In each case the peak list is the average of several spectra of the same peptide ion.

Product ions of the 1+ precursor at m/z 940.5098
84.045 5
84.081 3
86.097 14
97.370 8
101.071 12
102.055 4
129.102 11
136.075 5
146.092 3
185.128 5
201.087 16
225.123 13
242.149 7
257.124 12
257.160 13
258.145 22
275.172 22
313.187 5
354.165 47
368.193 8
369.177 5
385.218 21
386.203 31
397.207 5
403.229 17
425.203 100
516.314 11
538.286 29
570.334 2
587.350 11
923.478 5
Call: Q(-17.03)IEALQQK - 99%
Modifications: cyclisation to pyroglutamate on Q1
Molecular formula: C41H69N11O14
Monoisotopic mass: 939.5025 Da
Explained intensity: 82%
Cleavages seen: 5 of 7
Source protein: Aconitate hydratase B (acnB, P36683)
Position in protein: 222-229
Taxon: Escherichia coli
Identified fragments: 275.172 is y2+ | 403.229 is y3+ | 516.314 is y4+ | 587.350 is y5+ | 225.123 is b2+ | 354.165 is b3+ | 425.203 is b4+ | 538.286 is b5+ | 129.102 is y1-H2O+ | 257.160 is y2-H2O+ | 385.218 is y3-H2O+ | 84.045 is a1+ | 397.207 is a4+ | 923.478 is p-NH3+ | 185.128 is internal AL | 201.087 is internal EA | 242.149 is internal LQ | 257.124 is internal QQ | 313.187 is internal ALQ | 84.081 is Imm-K-NH3 | 86.097 is Imm-L/I | 101.071 is Imm-Q | 102.055 is Imm-E

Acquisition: Sample source (organism): Escherichia coli. The spectra were recorded with HCD fragmentation.